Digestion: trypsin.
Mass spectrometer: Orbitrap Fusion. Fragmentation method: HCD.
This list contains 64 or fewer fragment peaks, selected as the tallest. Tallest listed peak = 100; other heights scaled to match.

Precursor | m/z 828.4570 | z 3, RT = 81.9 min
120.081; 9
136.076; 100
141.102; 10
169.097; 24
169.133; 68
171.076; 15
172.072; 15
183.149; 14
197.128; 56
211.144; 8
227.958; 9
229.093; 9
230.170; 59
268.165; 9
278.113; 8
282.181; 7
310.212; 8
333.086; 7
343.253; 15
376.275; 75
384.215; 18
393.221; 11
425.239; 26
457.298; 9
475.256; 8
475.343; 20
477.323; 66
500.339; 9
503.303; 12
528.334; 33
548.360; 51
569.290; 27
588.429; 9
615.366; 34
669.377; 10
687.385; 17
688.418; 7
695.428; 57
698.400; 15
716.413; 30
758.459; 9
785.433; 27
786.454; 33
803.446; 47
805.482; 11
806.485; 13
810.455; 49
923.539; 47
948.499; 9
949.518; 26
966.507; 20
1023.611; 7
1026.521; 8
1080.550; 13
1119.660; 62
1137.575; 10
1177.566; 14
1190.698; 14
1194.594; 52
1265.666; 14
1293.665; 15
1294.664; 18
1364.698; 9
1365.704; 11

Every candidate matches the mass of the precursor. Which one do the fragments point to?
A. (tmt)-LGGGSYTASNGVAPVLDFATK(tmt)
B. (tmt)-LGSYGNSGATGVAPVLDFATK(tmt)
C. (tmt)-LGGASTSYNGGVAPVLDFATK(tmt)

Candidate C, (tmt)-LGGASTSYNGGVAPVLDFATK(tmt). How many b and y ions match? 14 for A, 13 for B and 20 for C.

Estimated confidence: 99%
Explained peaks: 376.275: y1 | 477.323: y2 | 548.360: y3 | 695.428: y4 | 810.455: y5 | 923.539: y6 | 1119.660: y8 | 1190.698: y9 | 343.253: b1 | 457.298: b3 | 528.334: b4 | 615.366: b5 | 716.413: b6 | 803.446: b7 | 966.507: b8 | 1080.550: b9 | 1137.575: b10 | 1194.594: b11 | 1293.665: b12 | 1364.698: b13 | 698.400: b6-H2O | 785.433: b7-H2O | 948.499: b8-H2O | 1177.566: b11-NH3 | 500.339: a4 | 688.418: a6 | 1265.666: a12 | 141.102: int. AP-CO | 169.097: int. AP | 169.133: int. PV-CO | 172.072: int. NG | 197.128: int. PV | 229.093: int. NGG | 268.165: int. VAP | 278.113: int. YN | 310.212: int. PVL | 425.239: int. PVLD | 475.256: int. VLDF | 120.081: imm(F) | 136.076: imm(Y) | 230.170: tag ion | 1294.664: b12 isotope | 1365.704: b13 isotope